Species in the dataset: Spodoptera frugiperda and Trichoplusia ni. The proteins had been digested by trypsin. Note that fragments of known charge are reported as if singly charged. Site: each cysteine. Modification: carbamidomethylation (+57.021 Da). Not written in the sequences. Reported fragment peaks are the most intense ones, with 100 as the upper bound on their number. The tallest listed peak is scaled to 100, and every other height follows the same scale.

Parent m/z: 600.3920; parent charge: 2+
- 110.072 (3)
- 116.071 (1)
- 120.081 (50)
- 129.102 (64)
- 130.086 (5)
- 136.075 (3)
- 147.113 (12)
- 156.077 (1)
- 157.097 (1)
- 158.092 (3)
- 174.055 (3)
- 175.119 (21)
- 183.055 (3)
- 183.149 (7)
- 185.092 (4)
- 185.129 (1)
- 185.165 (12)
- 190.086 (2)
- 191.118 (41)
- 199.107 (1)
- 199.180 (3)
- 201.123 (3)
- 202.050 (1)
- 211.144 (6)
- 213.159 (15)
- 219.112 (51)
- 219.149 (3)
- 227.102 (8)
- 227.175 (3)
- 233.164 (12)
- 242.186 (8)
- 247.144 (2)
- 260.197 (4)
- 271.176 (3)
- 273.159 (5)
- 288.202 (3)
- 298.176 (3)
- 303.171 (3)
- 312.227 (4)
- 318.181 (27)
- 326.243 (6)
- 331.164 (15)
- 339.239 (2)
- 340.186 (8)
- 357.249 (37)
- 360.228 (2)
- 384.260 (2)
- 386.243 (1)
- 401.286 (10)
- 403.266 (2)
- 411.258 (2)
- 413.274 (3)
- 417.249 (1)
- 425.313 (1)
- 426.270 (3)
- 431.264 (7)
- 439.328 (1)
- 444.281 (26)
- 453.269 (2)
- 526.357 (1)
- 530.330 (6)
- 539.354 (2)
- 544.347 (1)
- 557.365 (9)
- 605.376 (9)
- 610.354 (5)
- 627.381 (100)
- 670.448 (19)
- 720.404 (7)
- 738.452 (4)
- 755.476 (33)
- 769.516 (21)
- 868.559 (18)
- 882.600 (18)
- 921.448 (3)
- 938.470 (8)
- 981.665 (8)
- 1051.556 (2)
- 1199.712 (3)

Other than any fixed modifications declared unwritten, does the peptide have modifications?
None to report.

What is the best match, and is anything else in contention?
{"AFVLVLLSPIK": "99%"}

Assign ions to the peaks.
129.102  y1-H2O+
219.112  b2+
120.081  immonium F
191.118  a2+
357.249  y3+
318.181  b3+
444.281  y4+
769.516  y7+
670.448  y6+
882.600  y8+
213.159  internal VL
147.113  y1+
185.165  internal VL-CO
557.365  y5+
981.665  y9+
242.186  y2-H2O+
431.264  b4+
183.149  internal PI-CO
326.243  internal LVL
211.144  internal PI
530.330  b5+
130.086  y1-NH3+
260.197  y2+
185.092  internal SP
312.227  internal VLV
298.176  internal LSP
227.175  internal LL
201.123  internal LS
426.270  y4-H2O+
199.180  internal LL-CO
413.274  internal VLLS
219.149  internal FV-CO
247.144  internal FV
360.228  internal FVL
539.354  y5-H2O+
339.239  y3-H2O+
411.258  internal LLSP
157.097  internal SP-CO
425.313  internal VLVL
439.328  internal LVLL

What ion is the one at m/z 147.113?
The peak at m/z 147.113 is the ion y1+, which here means the last residue (K), charge 1+.